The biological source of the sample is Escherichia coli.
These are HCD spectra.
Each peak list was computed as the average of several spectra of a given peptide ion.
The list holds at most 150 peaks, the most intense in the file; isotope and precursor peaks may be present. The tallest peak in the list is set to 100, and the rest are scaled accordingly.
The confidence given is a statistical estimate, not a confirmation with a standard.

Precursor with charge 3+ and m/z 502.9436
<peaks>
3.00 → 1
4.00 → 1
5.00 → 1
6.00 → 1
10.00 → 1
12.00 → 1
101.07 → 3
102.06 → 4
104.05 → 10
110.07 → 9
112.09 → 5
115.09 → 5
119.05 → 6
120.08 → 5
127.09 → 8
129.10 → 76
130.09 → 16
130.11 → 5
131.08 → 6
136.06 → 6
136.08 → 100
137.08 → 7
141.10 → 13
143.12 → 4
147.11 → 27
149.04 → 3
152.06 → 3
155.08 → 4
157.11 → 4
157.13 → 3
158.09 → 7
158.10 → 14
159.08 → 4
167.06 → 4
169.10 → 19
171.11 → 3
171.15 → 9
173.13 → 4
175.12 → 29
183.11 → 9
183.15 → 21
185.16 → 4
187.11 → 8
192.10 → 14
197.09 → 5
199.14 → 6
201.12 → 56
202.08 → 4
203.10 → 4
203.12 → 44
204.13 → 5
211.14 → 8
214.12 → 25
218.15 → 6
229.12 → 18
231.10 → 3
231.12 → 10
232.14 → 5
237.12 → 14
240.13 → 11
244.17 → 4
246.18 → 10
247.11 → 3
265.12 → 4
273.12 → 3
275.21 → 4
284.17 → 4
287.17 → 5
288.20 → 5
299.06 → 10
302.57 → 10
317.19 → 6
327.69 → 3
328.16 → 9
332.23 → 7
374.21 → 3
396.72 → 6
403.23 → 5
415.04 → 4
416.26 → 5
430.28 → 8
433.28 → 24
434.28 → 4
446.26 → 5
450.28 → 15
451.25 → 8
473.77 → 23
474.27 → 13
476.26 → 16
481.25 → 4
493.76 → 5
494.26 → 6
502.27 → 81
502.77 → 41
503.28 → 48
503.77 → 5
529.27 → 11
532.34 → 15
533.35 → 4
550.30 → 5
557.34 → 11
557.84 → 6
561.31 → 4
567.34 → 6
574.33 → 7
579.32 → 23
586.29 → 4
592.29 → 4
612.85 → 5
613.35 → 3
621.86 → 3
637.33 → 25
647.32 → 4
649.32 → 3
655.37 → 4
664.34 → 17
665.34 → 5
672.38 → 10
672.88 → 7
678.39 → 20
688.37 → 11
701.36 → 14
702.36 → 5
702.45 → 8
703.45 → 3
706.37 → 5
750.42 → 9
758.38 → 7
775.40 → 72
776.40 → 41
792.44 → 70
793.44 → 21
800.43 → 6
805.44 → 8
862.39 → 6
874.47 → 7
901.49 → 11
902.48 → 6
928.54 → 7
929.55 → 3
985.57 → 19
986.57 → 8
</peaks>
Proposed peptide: YTEKGPEGLVTGKK
Probability: 99%
Chemical formula: C67H111N17O22
Calculated monoisotopic mass: 1505.8090 Da
Cleavages seen: 12 of 13
Residues whose order the peaks leave open: P6-E7
Fragment annotation:
- 102.06: immonium E
- 129.10: y1-H2O
- 130.09: y1-NH3
- 130.11: y1-H2O isotope
- 136.08: immonium Y
- 137.08: immonium Y isotope
- 147.11: y1
- 237.12: a2
- 247.11: b2-H2O
- 265.12: b2
- 275.21: y2
- 287.17: int. TGK
- 332.23: y3
- 433.28: y4
- 434.28: y4 isotope
- 532.34: y5
- 533.35: y5 isotope
- 557.34: y11++
- 557.84: y11++ isotope
- 612.85: y12-H2O++
- 613.35: y12-H2O++ isotope
- 621.86: y12++
- 672.38: y13++
- 672.88: y13++ isotope
- 702.45: y7
- 703.45: y7 isotope
- 862.39: b8
- 928.54: y9
- 929.55: y9 isotope
- 985.57: y10
- 986.57: y10 isotope